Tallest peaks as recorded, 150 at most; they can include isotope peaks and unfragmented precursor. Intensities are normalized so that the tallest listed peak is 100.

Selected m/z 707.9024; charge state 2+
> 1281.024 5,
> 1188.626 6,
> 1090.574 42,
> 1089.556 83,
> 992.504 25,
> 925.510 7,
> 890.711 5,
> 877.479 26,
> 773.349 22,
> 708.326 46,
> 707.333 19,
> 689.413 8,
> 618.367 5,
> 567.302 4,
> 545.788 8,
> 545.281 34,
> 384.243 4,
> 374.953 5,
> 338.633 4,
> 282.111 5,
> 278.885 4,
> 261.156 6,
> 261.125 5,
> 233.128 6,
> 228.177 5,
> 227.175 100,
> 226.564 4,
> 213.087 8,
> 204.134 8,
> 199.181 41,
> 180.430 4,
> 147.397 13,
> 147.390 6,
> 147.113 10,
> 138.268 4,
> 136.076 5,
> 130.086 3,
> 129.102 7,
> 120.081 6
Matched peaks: y1 = 147.113, y2 = 204.134, y6 = 618.367, y9 = 877.479, y10 = 992.504, y11 = 1089.556, y11 2+ = 545.281, y12 = 1188.626, b2 = 227.175, y1-H2O = 129.102, y1-NH3 = 130.086, a2 = 199.181, PN(+0.98) internal = 213.087, b2 isotope = 228.177, y11 2+ isotope = 545.788
Proposed sequence: ILVPN(+0.98)STAGMIIGK
Probability correct: 99%
Close rivals: none found
PTMs: deamidation on N5 | Precursor mass error: +0.1 ppm | Share of listed intensity explained: 60% | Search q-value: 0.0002

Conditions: Species listed for the study: Spodoptera frugiperda and Trichoplusia ni. Proteolytic enzyme: trypsin. Charge deconvolution was applied to those fragments whose charge was readable.